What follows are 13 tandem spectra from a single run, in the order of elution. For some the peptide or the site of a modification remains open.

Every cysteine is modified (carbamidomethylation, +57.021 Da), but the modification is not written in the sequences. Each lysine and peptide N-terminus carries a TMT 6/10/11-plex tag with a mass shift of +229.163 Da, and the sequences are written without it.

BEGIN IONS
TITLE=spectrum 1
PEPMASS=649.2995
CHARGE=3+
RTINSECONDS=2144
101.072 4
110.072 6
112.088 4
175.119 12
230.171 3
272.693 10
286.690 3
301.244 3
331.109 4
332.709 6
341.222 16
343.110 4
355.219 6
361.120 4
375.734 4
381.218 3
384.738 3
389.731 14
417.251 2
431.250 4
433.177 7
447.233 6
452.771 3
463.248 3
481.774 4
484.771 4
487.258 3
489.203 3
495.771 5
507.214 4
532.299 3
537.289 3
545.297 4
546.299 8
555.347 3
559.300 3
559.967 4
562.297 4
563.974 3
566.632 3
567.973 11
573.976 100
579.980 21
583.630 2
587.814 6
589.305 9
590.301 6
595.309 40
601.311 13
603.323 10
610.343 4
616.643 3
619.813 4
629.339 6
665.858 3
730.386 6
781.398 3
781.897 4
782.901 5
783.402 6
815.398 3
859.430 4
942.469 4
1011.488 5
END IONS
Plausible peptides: {"VRSHS[Phospho]M[Oxidation]ETM[Oxidation]VGSQR": 0.90}
Backbone bonds with an ion: 5 of 13
Explained peaks: 389.731: b5-H3PO4++, 175.119: y1+, 546.299: y5+, 629.339: y6-CH4SO+, 447.233: y4+, 730.386: y7-CH4SO+, 110.072: imm(H), 355.219: b4++, 112.088: imm(R-NH3), 859.430: y8-CH4SO+, 101.072: imm(Q), 301.244: a1+, 463.248: b6-H3PO4++, 616.643: precursor-H3PO4+++, 286.690: b3++, 230.171: intact tag, 555.347: b3-NH3+

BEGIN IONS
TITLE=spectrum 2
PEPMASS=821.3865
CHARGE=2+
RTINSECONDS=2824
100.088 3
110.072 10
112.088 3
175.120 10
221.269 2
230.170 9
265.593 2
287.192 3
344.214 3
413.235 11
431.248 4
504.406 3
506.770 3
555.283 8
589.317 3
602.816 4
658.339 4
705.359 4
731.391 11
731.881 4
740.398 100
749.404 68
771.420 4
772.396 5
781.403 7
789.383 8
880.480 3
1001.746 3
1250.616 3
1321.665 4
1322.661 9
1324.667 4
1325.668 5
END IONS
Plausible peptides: {"GGSSAS[Phospho]LHNSLM[Oxidation]R": 0.75, "GGSSASLHNS[Phospho]LM[Oxidation]R": 0.20}
The fragments leave the site open.
Explained peaks for the first candidate: 413.235: b3-H2O+, 110.072: imm(H), 175.120: y1+, 230.170: intact tag, 555.283: b10-H3PO4++, 789.383: precursor-CH4SO++, 772.396: precursor-H3PO4++, 771.420: b7-H3PO4+, 431.248: b3+, 658.339: b6-H3PO4+, 112.088: imm(R-NH3), 344.214: b2+, 589.317: b5+, 287.192: b1+

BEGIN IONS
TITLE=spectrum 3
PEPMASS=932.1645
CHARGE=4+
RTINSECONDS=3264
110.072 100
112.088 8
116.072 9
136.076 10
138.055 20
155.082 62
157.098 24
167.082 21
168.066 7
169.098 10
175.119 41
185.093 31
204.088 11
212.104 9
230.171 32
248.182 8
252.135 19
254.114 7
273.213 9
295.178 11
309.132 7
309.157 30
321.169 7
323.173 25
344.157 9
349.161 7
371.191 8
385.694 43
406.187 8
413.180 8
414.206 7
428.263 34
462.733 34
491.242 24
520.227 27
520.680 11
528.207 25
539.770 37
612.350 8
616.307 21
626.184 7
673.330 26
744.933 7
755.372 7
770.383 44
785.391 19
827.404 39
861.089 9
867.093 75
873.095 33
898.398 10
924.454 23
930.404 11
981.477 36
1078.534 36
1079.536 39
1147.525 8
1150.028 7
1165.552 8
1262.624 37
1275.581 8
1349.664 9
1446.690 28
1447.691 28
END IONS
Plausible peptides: {"DS[Phospho]DM[Oxidation]ASHIQQPGGHGNPGPAPSPSPGPGPGPGASER": 0.55, "DSDM[Oxidation]AS[Phospho]HIQQPGGHGNPGPAPSPSPGPGPGPGASER": 0.35}
The fragments leave the site open.
Explained peaks for the first candidate: 110.072: imm(H), 155.082: internal-PG, 770.383: y8+, 385.694: y8++, 175.119: y1+, 827.404: y9+, 1079.536: y12+ iso1, 1262.624: y14+, 539.770: y12++, 981.477: y11+, 1078.534: y12+, 462.733: y10++, 230.171: intact tag, 185.093: internal-PS, 309.157: internal-PGPG, 1447.691: y16+ iso1, 1446.690: y16+, 520.227: internal-PGGHGN, 673.330: y7+, 323.173: internal-PGPA, 157.098: internal-PS-CO, 491.242: y11++, 924.454: y10+, 167.082: internal-PS-H2O, 616.307: y6+, 252.135: internal-PGP, 169.098: internal-PA, 212.104: internal-NP, 1349.664: y15+, 1165.552: y13+, 1275.581: b24-H3PO4++, 112.088: imm(R-NH3), 406.187: internal-HGNP, 309.132: internal-HGN, 414.206: y9++, 349.161: internal-PGGH

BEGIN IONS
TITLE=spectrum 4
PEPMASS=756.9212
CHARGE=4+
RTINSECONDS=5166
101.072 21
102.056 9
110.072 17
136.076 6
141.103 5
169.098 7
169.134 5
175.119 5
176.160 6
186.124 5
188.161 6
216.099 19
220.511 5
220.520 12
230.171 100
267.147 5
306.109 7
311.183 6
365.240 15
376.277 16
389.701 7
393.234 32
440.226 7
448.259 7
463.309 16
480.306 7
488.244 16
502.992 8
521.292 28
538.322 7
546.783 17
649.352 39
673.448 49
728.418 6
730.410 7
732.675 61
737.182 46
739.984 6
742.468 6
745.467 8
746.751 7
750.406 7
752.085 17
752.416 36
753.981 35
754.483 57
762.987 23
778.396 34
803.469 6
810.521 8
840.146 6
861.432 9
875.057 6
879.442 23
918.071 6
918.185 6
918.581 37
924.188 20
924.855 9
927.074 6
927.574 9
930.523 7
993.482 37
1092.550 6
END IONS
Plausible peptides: {"YQQETNVSQLPGRPKS[Phospho]PLSK": 0.98}
Backbone bonds with an ion: 10 of 19
Explained peaks: 230.171: intact tag, 754.483: y10-H3PO4++ iso1, 673.448: y4+, 649.352: b3+, 993.482: b6+, 752.416: precursor-H2O++++, 753.981: y10-H3PO4++, 778.396: b4+, 393.234: b1+, 521.292: b2+, 879.442: b5+, 101.072: imm(Q), 463.309: y2+, 376.277: y1+, 365.240: a1+, 102.056: imm(E), 861.432: b5-H2O+, 810.521: y11-H3PO4++, 742.468: y5-H3PO4+, 1092.550: b7+, 918.071: y13-H3PO4++, 136.076: imm(Y), 311.183: internal-PGR

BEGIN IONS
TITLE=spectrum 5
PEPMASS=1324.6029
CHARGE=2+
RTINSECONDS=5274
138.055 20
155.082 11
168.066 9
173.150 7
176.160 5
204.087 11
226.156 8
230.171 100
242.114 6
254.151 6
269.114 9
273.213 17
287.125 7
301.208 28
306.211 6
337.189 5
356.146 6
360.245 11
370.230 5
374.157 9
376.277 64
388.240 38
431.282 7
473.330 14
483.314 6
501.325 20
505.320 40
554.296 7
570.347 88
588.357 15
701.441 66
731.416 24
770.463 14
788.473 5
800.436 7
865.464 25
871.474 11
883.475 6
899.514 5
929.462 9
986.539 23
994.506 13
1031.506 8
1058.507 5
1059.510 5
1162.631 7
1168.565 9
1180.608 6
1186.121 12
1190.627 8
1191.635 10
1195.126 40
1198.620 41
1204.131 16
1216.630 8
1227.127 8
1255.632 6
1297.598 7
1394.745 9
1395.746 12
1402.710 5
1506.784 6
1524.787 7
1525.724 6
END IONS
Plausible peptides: {"ASLS[Phospho]PM[Oxidation]DEPVPDSES[Phospho]PVEK": 0.75, "ASLS[Phospho]PM[Oxidation]DEPVPDS[Phospho]ESPVEK": 0.25}
The fragments leave the site open.
Explained peaks for the first candidate: 230.171: intact tag, 570.347: b4-H3PO4+, 701.441: y4+, 376.277: y1+, 1198.620: y9-H3PO4+, 505.320: y2+, 388.240: b2+, 301.208: b1+, 986.539: y7-H3PO4+, 501.325: b3+, 273.213: a1+, 473.330: a3+, 770.463: y5-H3PO4+, 1395.746: y11-H3PO4+ iso1, 360.245: a2+, 929.462: b7-H3PO4+, 1394.745: y11-H3PO4+, 483.314: b3-H2O+, 1059.510: b8-H3PO4+ iso1, 899.514: y6-H3PO4+, 1058.507: b8-H3PO4+, 370.230: b2-H2O+

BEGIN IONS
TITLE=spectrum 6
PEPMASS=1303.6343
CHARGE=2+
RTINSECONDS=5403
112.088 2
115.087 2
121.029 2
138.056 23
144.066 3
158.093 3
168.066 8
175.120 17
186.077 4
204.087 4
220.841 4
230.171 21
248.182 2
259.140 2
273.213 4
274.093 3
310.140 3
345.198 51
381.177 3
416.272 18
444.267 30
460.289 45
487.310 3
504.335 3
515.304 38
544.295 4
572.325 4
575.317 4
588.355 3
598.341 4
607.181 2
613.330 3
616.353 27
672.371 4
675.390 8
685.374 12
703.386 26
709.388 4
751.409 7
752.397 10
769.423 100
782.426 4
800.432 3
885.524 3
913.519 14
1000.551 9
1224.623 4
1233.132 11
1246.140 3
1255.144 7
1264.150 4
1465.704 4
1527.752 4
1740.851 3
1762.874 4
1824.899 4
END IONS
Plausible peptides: {"DVATSPISPTENNTT[Phospho]PPDALTR": 0.75, "DVATSPISPT[Phospho]ENNTTPPDALTR": 0.15, "DVATSPISPTENNT[Phospho]TPPDALTR": 0.05}
The fragments leave the site open.
Explained peaks for the first candidate: 769.423: y7+, 345.198: b1+, 460.289: y4+, 515.304: b3+, 444.267: b2+, 616.353: b4+, 703.386: b5+, 230.171: intact tag, 416.272: a2+, 175.120: y1+, 913.519: b7+, 685.374: b5-H2O+, 752.397: y7-NH3+, 1000.551: b8+, 675.390: a5+, 751.409: y7-H2O+, 672.371: y6+, 782.426: b6-H2O+, 598.341: b4-H2O+, 575.317: y5+, 588.355: a4+, 381.177: internal-PPDA, 310.140: internal-PPD, 885.524: a7+, 800.432: b6+, 487.310: a3+, 158.093: y1-NH3+, 259.140: y2-NH3+, 112.088: imm(R-NH3)

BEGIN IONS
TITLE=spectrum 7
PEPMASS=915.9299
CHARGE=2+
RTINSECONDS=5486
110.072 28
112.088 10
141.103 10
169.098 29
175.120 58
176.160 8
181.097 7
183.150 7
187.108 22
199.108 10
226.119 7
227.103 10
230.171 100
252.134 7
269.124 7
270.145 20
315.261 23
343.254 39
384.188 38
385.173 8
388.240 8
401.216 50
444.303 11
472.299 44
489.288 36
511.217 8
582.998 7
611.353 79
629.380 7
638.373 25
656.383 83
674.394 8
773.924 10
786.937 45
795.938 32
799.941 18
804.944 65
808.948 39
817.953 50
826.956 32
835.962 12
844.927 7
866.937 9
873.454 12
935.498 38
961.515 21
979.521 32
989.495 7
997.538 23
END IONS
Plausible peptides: {"LETT[Phospho]PTTS[Phospho]PLPER": 0.65, "LET[Phospho]TPTTS[Phospho]PLPER": 0.10, "LETT[Phospho]PT[Phospho]TSPLPER": 0.10, "LETT[Phospho]PTT[Phospho]SPLPER": 0.05}
The fragments leave the site open.
Explained peaks for the first candidate: 230.171: intact tag, 656.383: b4-H3PO4+, 611.353: y5+, 175.120: y1+, 401.216: y3+, 472.299: b2+, 343.254: b1+, 384.188: y3-NH3+, 979.521: y9-H3PO4+, 315.261: a1+, 444.303: a2+, 112.088: imm(R-NH3), 866.937: precursor-H3PO4++

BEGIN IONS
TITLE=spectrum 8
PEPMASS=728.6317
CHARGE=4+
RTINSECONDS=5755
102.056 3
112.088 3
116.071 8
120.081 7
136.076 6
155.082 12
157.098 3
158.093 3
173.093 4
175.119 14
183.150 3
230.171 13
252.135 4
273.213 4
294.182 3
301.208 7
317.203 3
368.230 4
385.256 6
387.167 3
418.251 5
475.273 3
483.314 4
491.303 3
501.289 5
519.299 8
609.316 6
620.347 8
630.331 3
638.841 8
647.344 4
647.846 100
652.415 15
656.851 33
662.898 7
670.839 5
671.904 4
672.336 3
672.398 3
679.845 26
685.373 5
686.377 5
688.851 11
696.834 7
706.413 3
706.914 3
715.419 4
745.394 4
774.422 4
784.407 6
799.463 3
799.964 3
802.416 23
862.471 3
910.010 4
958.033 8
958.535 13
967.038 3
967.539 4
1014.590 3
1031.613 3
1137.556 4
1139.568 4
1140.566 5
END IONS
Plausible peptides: {"STTEPGPPGYSVSPPVPGRS[Phospho]PGLPIR": 0.80, "STTEPGPPGYSVS[Phospho]PPVPGRSPGLPIR": 0.15}
The fragments leave the site open.
Explained peaks for the first candidate: 802.416: b6+, 652.415: y6+, 175.119: y1+, 958.535: y19-H3PO4++ iso1, 230.171: intact tag, 958.033: y19-H3PO4++, 519.299: b3+, 662.898: y13-H3PO4++, 385.256: y3+, 136.076: imm(Y), 784.407: b6-H2O+, 418.251: b2+, 501.289: b3-H2O+, 745.394: b5+, 252.135: internal-PGP, 774.422: a6+, 368.230: y3-NH3+, 706.914: y14-H3PO4++ iso1, 317.203: b1+, 799.964: y16-H3PO4++ iso1, 630.331: b4-H2O+, 706.413: y14-H3PO4++, 799.463: y16-H3PO4++, 491.303: a3+, 294.182: internal-PPV, 102.056: imm(E), 112.088: imm(R-NH3), 1031.613: y10-H3PO4+, 158.093: y1-NH3+

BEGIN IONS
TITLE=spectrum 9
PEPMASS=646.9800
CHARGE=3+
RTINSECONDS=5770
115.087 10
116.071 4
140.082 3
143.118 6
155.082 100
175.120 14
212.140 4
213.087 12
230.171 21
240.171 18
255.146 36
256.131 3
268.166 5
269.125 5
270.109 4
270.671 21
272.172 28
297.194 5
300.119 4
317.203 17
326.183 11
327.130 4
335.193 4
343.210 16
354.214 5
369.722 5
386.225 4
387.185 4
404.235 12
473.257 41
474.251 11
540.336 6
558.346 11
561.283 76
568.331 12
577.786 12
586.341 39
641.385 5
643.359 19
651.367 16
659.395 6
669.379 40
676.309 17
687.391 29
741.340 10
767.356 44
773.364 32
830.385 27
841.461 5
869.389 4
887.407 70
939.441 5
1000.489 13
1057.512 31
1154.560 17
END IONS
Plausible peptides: {"SSS[Phospho]LTPGLGGPDSMAPR": 0.95}
Backbone bonds with an ion: 14 of 16
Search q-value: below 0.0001
Explained peaks: 155.082: internal-PG, 561.283: y5+, 887.407: y9+, 767.356: b5-H2O+, 473.257: b3-H3PO4+, 586.341: b4-H3PO4+, 255.146: y2-NH3+, 773.364: y7+, 1057.512: y11+, 687.391: b5-H3PO4+, 272.172: y2+, 830.385: y8+, 230.171: intact tag, 1154.560: y12+, 676.309: y6+, 317.203: b1+, 343.210: y3+, 175.120: y1+, 1000.489: y10+, 404.235: b2+, 213.087: internal-PD, 577.786: y12++, 326.183: y3-NH3+, 474.251: y4+, 268.166: internal-PGL, 939.441: b7+, 841.461: b7-H3PO4+, 270.109: internal-GPD, 386.225: b2-H2O+, 300.119: internal-PDS, 869.389: y9-H2O+, 327.130: internal-GGPD, 387.185: y7++, 256.131: internal-TPG

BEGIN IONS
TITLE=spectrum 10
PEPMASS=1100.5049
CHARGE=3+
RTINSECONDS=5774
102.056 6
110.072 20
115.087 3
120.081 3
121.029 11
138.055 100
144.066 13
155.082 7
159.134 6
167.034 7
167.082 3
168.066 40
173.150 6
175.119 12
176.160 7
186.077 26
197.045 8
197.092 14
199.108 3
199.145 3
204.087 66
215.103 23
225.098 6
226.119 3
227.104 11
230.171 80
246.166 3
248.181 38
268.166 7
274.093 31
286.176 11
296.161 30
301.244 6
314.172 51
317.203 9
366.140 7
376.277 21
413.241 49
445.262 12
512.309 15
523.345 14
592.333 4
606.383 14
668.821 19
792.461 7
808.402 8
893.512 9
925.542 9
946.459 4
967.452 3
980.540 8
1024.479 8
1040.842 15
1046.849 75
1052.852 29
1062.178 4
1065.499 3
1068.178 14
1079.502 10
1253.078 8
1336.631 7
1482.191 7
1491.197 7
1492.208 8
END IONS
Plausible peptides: {"SQFSESESRS[Phospho]PLEEESHSTWM[Oxidation]FK": 0.80, "SQFSESES[Phospho]RSPLEEESHSTWM[Oxidation]FK": 0.10, "other": 0.10}
The fragments leave the site open.
Explained peaks for the first candidate: 230.171: intact tag, 376.277: y1+, 110.072: imm(H), 668.821: b10-H3PO4++, 523.345: y2+, 606.383: y3-CH4SO+, 445.262: b2+, 1079.502: b17-H3PO4++, 317.203: b1+, 893.512: y5-CH4SO+, 1024.479: b7+, 808.402: b5+, 980.540: y6-CH4SO+, 792.461: y4-CH4SO+, 1336.631: b10-H3PO4+, 102.056: imm(E), 592.333: b3+, 120.081: imm(F), 967.452: b15-H3PO4++

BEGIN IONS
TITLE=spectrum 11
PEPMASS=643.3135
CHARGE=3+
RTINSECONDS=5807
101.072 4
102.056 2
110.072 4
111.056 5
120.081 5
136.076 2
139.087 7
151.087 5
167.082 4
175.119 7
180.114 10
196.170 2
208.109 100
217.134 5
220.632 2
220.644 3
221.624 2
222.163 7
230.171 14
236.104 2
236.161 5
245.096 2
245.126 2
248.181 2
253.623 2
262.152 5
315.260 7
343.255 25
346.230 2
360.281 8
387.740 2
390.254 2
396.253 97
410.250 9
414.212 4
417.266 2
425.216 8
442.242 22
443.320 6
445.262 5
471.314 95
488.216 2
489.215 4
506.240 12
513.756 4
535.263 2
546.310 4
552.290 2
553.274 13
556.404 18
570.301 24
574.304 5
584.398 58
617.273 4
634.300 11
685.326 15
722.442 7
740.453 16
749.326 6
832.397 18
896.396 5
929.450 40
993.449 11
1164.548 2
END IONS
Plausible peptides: {"LQISS[Phospho]PPFDQPM[Oxidation]SR": 0.85, "LQIS[Phospho]SPPFDQPM[Oxidation]SR": 0.15}
The fragments leave the site open.
Backbone bonds with an ion: 10 of 13
Explained peaks for the first candidate: 471.314: b2+, 584.398: b3+, 929.450: y8-CH4SO+, 343.255: b1+, 570.301: y5-CH4SO+, 442.242: y4-CH4SO+, 556.404: a3+, 832.397: y7-CH4SO+, 740.453: b5-H3PO4+, 685.326: y6-CH4SO+, 230.171: intact tag, 506.240: y4+, 634.300: y5+, 993.449: y8+, 175.119: y1+, 315.260: a1+, 443.320: a2+, 749.326: y6+, 120.081: imm(F), 262.152: y2+, 896.396: y7+, 101.072: imm(Q), 617.273: y5-NH3+, 489.215: y4-NH3+, 245.126: y2-NH3+, 253.623: y4++, 488.216: internal-PFDQ, 221.624: y4-CH4SO++

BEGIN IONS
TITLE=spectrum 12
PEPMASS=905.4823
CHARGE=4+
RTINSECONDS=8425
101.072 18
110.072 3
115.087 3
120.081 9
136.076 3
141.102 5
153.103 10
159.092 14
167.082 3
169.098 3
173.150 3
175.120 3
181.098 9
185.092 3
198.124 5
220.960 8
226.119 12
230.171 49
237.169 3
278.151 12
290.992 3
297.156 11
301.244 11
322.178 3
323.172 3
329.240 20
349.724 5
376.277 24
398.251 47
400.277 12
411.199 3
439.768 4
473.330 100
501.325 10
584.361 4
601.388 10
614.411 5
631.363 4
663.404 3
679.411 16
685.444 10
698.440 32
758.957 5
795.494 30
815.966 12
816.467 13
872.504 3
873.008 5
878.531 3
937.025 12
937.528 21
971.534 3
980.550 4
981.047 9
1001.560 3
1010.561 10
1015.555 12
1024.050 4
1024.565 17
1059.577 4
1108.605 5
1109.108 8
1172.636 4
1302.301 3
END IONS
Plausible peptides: {"VATLAEGKEWSLESSPAQNWT[Phospho]PPQPK": 0.90, "VATLAEGKEWSLESS[Phospho]PAQNWTPPQPK": 0.10}
The fragments leave the site open.
Backbone bonds with an ion: 15 of 25
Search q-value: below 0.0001
Explained peaks for the first candidate: 473.330: y2+, 230.171: intact tag, 398.251: y5++, 698.440: y4+, 795.494: y5+, 376.277: y1+, 937.528: b13++ iso1, 329.240: b1+, 101.072: imm(Q), 679.411: b9++, 159.092: imm(W), 816.467: b11++ iso1, 226.119: internal-PQ, 1015.555: b15-NH3++, 937.025: b13++, 815.966: b11++, 400.277: b2+, 301.244: a1+, 297.156: internal-PAQ, 601.388: y3+, 501.325: b3+, 685.444: b5+, 873.008: b12++ iso1, 349.724: y4++, 614.411: b4+, 198.124: internal-PQ-CO, 141.102: internal-PA-CO, 439.768: y6-H3PO4++, 980.550: b14++, 584.361: y3-NH3+, 878.531: y6-H3PO4+, 971.534: b14-H2O++, 185.092: internal-SP, 411.199: internal-PAQN, 872.504: b12++, 169.098: internal-PA, 237.169: y2++, 323.172: internal-PPQ, 167.082: internal-SP-H2O

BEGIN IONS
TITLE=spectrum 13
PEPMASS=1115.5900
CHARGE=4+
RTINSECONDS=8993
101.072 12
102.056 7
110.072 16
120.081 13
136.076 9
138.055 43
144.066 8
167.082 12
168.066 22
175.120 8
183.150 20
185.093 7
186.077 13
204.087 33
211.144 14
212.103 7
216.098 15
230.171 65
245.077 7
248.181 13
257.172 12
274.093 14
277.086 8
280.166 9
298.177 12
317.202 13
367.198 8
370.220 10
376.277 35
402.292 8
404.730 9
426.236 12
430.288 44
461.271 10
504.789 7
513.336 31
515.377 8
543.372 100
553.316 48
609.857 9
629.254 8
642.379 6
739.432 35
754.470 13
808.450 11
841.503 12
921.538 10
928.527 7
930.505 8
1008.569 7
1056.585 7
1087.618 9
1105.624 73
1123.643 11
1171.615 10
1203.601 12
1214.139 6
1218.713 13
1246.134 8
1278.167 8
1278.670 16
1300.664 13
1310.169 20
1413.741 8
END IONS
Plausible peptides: {"SLLPNSSQDELM[Oxidation]EVEKSEQPLSQVLPSLS[Phospho]PEHK": 0.99}
Backbone bonds with an ion: 17 of 32
Explained peaks: 543.372: b3+, 1105.624: y8-H3PO4+, 230.171: intact tag, 553.316: y8-H3PO4++, 430.288: b2+, 739.432: y4+, 376.277: y1+, 513.336: y2+, 183.150: internal-LP-CO, 1310.169: b19++, 110.072: imm(H), 216.098: internal-SQ, 211.144: internal-LP, 754.470: b5+, 317.202: b1+, 1300.664: b10+, 1218.713: y9-H3PO4+, 426.236: internal-QPLS, 298.177: internal-PLS, 1203.601: y8+, 101.072: imm(Q), 167.082: internal-PS-H2O, 841.503: b6+, 257.172: y2++, 808.450: y5-H3PO4+, 1171.615: b9+, 921.538: y6-H3PO4+, 461.271: y6-H3PO4++, 370.220: y4++, 404.730: y5-H3PO4++, 280.166: internal-PLS-H2O, 609.857: y9-H3PO4++, 629.254: internal-PNSSQD, 1413.741: b11+, 515.377: a3+, 1246.134: b18++, 402.292: a2+, 277.086: internal-M[Oxidation]E, 504.789: y7-H3PO4++, 245.077: internal-DE, 928.527: b7+, 1056.585: b8+, 212.103: internal-PN, 102.056: imm(E), 185.093: internal-PS, 1008.569: y7-H3PO4+, 642.379: y3+

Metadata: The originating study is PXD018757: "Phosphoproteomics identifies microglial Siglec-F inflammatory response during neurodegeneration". Species sampled: Mus musculus. Sample conditions: method: TMT labelled, phosphopeptide enrichment, LC-MS/MS. Proteolysis: trypsin. Tandem mass spectra were obtained by HCD.